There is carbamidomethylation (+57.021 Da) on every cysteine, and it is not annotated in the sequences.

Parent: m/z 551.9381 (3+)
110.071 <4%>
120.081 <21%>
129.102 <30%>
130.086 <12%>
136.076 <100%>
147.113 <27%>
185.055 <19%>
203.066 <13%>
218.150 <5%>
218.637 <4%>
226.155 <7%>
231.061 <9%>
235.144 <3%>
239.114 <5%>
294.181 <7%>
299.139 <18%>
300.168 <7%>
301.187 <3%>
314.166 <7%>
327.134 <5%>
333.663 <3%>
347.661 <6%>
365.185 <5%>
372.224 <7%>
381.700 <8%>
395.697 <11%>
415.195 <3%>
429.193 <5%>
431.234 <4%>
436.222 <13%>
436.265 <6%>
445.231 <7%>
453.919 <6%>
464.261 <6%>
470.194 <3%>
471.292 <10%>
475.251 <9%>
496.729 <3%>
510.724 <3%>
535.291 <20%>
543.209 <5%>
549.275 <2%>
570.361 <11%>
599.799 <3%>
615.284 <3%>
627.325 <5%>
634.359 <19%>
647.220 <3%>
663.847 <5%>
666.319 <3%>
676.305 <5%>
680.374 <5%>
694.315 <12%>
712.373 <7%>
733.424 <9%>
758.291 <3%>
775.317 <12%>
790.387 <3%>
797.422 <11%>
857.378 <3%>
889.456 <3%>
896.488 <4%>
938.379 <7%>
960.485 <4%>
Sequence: DDPKTHYYVVAM[+15.9949]AK (almost certain)
Chemical formula: C74H112N18O23S
Calculated monoisotopic mass: 1652.7868 Da
Intensity explained: 74%
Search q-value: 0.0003
Source protein: Inhibitor of carbonic anhydrase (Inhca, Q9DBD0)
Protein positions: 108-121
Measured neutral mass: 1652.792 Da
Identified fragments:
110.071 <4%> immonium H
120.081 <21%> ?
129.102 <30%> y1-H2O
130.086 <12%> y1-NH3
136.076 <100%> immonium Y
147.113 <27%> y1
185.055 <19%> ?
203.066 <13%> a2
218.150 <5%> y2
218.637 <4%> ?
226.155 <7%> internal-PK
231.061 <9%> b2
235.144 <3%> ?
239.114 <5%> internal-TH
294.181 <7%> ?
299.139 <18%> internal-YY-CO
300.168 <7%> ?
301.187 <3%> y3-CH4SO
314.166 <7%> ?
327.134 <5%> internal-YY
333.663 <3%> ?
347.661 <6%> b6²⁺
365.185 <5%> y3
372.224 <7%> y4-CH4SO
381.700 <8%> ?
395.697 <11%> ?
415.195 <3%> ?
429.193 <5%> b7²⁺
431.234 <4%> ?
436.222 <13%> y4
436.265 <6%> ?
445.231 <7%> ?
453.919 <6%> ?
464.261 <6%> internal-PKTH
470.194 <3%> ?
471.292 <10%> y5-CH4SO
475.251 <9%> y12³⁺
496.729 <3%> ?
510.724 <3%> b8²⁺
535.291 <20%> y5
543.209 <5%> ?
549.275 <2%> y9²⁺
570.361 <11%> y6-CH4SO
599.799 <3%> y10²⁺
615.284 <3%> ?
627.325 <5%> internal-PKTHY
634.359 <19%> y6
647.220 <3%> ?
663.847 <5%> y11²⁺
666.319 <3%> a6
676.305 <5%> b6-H2O
680.374 <5%> y12-CH4SO²⁺
694.315 <12%> b6
712.373 <7%> y12²⁺
733.424 <9%> y7-CH4SO
758.291 <3%> ?
775.317 <12%> ?
790.387 <3%> internal-PKTHYY
797.422 <11%> y7
857.378 <3%> b7
889.456 <3%> ?
896.488 <4%> y8-CH4SO
938.379 <7%> ?
960.485 <4%> y8

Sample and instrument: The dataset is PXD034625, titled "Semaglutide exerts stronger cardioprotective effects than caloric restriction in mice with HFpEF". Species of origin: Mus musculus. Sample conditions: material: blood plasma. The peptides result from digestion with trypsin. Fragmentation = HCD.